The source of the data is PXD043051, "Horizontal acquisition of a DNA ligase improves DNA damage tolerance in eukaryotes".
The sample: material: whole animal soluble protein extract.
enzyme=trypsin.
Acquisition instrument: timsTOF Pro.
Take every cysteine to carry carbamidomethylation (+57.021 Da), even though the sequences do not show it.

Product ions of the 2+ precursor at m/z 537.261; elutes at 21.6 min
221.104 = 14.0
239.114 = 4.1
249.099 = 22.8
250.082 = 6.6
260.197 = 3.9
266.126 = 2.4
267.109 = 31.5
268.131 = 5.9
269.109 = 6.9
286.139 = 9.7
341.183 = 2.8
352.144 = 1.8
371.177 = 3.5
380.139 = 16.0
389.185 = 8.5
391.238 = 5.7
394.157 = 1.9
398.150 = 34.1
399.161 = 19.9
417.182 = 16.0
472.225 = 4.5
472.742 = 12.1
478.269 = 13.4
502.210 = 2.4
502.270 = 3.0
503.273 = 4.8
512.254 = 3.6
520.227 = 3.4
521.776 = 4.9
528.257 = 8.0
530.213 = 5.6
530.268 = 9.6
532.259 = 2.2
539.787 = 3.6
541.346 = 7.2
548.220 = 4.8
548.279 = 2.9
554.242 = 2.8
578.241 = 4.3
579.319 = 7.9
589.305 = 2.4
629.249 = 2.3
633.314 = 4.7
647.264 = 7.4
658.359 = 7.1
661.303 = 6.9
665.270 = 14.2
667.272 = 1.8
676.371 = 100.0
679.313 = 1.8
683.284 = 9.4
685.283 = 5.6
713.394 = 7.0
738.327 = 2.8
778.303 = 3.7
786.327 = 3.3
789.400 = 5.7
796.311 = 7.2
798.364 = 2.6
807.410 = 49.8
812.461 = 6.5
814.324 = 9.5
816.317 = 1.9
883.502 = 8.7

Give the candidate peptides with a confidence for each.
EHMPTAM[Oxidation]LK (prob. 99%)

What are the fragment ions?
m/z 239.11: a2
m/z 249.10: b2-H2O
m/z 260.20: y2
m/z 267.11: b2
m/z 269.11: int(HM)
m/z 380.14: b3-H2O
m/z 398.15: b3
m/z 417.18: int(PTAM[Oxidation])
m/z 472.74: y8^2
m/z 478.27: y4
m/z 528.26: parent-H2O^2
m/z 530.27: int(PTAM[Oxidation]L)
m/z 578.24: b5-H2O
m/z 579.32: y5
m/z 658.36: y6-H2O
m/z 676.37: y6
m/z 786.33: a7
m/z 789.40: y7-H2O
m/z 796.31: b7-H2O
m/z 807.41: y7
m/z 814.32: b7

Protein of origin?
TROVE domain-containing protein (EDS130_LOCUS1221, A0A813N1F6, Adineta ricciae), residues 289 to 297 (other genes whose proteins hold it: 1).

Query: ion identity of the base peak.
The peak at m/z 676.371 is assigned to y6, which represents the last 6 residues (PTAMLK), charge 1+.